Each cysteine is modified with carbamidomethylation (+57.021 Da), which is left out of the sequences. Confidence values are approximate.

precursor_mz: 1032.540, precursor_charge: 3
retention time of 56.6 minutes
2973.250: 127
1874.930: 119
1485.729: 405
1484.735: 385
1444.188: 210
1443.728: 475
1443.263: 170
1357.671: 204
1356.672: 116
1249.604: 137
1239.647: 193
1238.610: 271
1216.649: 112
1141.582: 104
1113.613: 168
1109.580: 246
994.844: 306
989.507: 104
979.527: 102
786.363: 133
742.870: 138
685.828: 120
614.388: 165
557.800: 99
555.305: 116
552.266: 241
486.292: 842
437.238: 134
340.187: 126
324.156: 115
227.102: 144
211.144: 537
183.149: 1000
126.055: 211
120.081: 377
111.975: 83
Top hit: IPPELDMSLLLEFIGANEGTGHFKPLEK
How sure: very likely
Modified residues: none
Formula: C142H223N33O42S
Theoretical neutral mass: 3094.6049 Da
Cleavages seen: 9 of 27
Protein: Polycomb group RING finger protein 6 (PCGF6, Q9BYE7)
Protein positions: 247-274
Organism: Homo sapiens
Measured neutral mass: 3094.598 Da
Assignments: 120.081 [imm F]; 183.149 [a2+]; 211.144 [b2+]; 227.102 [internal PE]; 324.156 [internal PPE]; 340.187 [internal PEL]; 437.238 [b4+]; 486.292 [y4+]; 552.266 [internal PPELD]; 614.388 [y5+]; 742.870 [y14++]; 994.844 [y27+++]; 1109.580 [b10+]; 1113.613 [y10+]; 1356.672 [y12+]; 1443.263 [y26++]; 1484.735 [y14+]; 1485.729 [y14+ iso1]

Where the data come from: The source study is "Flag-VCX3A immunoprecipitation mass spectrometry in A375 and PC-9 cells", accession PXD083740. Taxonomy: Homo sapiens. Recorded for this sample: material: nuclear extract; genotype: doxycycline-inducible 3xFlag-VCX3A; extract: anti-Flag immunoprecipitate. The enzyme used for digestion was trypsin. Precursors were fragmented using HCD; instrument: Q Exactive HF.